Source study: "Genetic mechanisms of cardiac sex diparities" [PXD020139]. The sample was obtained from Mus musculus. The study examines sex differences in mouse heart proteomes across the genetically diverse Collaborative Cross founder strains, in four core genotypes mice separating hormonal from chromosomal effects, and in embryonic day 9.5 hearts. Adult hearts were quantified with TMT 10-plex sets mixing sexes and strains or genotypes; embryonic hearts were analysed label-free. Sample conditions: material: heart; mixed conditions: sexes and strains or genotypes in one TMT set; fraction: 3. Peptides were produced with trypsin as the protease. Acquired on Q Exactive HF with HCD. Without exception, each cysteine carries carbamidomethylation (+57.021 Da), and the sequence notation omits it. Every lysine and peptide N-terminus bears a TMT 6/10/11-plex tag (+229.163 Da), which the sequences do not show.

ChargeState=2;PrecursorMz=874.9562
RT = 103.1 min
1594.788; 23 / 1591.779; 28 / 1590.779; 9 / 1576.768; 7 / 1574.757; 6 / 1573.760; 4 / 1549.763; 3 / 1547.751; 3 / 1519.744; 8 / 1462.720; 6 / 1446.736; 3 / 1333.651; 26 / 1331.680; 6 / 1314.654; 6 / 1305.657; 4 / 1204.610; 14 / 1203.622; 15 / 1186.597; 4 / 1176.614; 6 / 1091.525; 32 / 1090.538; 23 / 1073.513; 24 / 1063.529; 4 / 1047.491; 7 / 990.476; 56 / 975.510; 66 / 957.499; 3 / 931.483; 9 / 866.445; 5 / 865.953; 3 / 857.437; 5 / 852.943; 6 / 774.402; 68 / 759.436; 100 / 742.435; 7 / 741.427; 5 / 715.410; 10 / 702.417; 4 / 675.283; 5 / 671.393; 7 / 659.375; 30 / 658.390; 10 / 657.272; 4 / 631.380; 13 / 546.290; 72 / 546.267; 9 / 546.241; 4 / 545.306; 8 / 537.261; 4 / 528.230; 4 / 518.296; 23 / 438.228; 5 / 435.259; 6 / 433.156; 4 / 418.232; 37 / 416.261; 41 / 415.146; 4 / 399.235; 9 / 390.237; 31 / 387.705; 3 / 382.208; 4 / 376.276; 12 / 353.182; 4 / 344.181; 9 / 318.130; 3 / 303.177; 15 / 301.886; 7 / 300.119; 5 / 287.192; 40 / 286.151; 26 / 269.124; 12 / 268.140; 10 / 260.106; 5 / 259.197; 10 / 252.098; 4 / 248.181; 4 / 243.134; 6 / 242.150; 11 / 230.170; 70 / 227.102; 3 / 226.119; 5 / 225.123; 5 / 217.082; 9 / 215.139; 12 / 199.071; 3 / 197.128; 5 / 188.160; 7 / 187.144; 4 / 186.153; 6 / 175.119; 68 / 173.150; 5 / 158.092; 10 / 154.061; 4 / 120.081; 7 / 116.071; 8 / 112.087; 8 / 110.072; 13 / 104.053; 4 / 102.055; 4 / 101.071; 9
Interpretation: GMQIDTDTLEIQR
Confidence in the match: near certain, 99%
Next best: none in contention
Theoretical neutral mass: 1747.8977 Da
Error: +0.1 ppm
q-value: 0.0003
Protein match: Nebulette (Nebl, B7ZCI2)
Location: 461-473
Order not fixed by the main ion series: T6-D7
Peaks accounted for: y1 (175.119), y2 (303.177), y3 (416.261), y4 (545.306), y5 (658.390), y6 (759.436), y8 (975.510), y9 (1090.538), y10 (1203.622), y11 (1331.680), y12 (1462.720), b1 (287.192), b2 (418.232), b3 (546.290), b4 (659.375), b5 (774.402), b7 (990.476), b8 (1091.525), b9 (1204.610), b10 (1333.651), b11 (1446.736), y1-NH3 (158.092), y2-NH3 (286.151), y3-NH3 (399.235), y6-H2O (741.427), y8-H2O (957.499), y9-NH3 2+ (537.261), y11-NH3 (1314.654), b6-H2O (857.437), b8-H2O (1073.513), b9-H2O (1186.597), a1 (259.197), a2 (390.237), a3 (518.296), a4 (631.380), a8 (1063.529), a9 (1176.614), a10 (1305.657), parent-H2O 2+ (865.953), parent-NH3 2+ (866.445), TL-CO internal (187.144), TL-H2O internal (197.128), DT-H2O internal (199.071), TL internal (215.139), DT internal (217.082), LE-H2O internal (225.123), QI internal (242.150), LE internal (243.134), MQ internal (260.106), TDT-H2O internal (300.119), TDT internal (318.130), TLE internal (344.181), DTDT internal (433.156), imm. Q (101.071), imm. E (102.055), imm. M (104.053), imm. R-NH3 (112.087), whole tag (230.170)